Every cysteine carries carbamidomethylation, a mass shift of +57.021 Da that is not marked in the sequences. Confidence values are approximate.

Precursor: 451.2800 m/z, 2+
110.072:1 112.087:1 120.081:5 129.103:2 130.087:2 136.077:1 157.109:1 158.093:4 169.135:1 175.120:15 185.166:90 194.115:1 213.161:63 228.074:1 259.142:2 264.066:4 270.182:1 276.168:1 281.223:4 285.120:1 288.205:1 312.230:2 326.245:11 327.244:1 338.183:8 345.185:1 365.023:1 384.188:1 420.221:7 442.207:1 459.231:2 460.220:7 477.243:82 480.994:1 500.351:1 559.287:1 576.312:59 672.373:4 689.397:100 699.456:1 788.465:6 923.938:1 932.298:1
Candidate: LVLVGGSTR (0.50) or IVLVGGSTR (0.50)
Observed mass: 900.545 Da
Fragment matches (first sequence): imm R-NH3 112.087, y1-H2O 157.109, y1-NH3 158.093, y1 175.120, a2 185.166, b2 213.161, y2-NH3 259.142, int. LVG 270.182, y2 276.168, int. VLV 312.230, b3 326.245, y4 420.221, y5-H2O 459.231, y5-NH3 460.220, y5 477.243, y6-NH3 559.287, y6 576.312, y7-NH3 672.373, y7 689.397, y8 788.465

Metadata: organism=Homo sapiens. The data were collected using HCD fragmentation.